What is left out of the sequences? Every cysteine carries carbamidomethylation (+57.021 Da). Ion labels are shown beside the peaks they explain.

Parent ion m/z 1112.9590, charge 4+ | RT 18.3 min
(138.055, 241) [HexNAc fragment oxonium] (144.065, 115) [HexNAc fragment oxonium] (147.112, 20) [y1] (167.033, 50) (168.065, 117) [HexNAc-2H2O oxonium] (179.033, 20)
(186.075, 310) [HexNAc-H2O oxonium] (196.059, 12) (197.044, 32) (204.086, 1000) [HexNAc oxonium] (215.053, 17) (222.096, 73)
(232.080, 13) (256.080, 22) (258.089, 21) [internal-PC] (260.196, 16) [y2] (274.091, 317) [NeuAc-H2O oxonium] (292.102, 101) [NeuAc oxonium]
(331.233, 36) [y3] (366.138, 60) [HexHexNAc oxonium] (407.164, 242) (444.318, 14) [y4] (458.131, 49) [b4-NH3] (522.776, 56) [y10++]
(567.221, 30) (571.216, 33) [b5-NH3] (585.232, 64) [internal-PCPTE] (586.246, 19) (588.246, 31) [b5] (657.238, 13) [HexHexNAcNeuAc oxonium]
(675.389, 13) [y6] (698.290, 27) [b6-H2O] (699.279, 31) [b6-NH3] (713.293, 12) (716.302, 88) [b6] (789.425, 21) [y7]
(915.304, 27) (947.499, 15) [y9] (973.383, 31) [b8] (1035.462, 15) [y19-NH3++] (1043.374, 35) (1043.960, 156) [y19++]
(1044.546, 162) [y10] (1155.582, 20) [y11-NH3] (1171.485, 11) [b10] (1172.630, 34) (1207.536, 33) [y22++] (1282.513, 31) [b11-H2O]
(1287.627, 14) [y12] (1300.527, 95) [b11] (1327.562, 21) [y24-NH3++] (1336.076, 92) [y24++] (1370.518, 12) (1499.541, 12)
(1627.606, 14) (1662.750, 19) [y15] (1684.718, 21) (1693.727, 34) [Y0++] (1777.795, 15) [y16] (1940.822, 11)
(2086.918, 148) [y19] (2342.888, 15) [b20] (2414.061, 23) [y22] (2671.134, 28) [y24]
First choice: QACDLQPCPTEPPDDSCQDQPGTNCALAIK with O-linked sugar of composition HexNAc3Hex1NeuAc1 (+1062.386 Da) (unlocalised)
Posterior probability: 0.90

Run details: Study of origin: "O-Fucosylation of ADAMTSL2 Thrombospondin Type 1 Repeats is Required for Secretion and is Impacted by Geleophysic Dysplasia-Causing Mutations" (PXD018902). This sample is of Mus musculus origin. Proteolytic enzyme: trypsin. Measured on Q Exactive (HCD).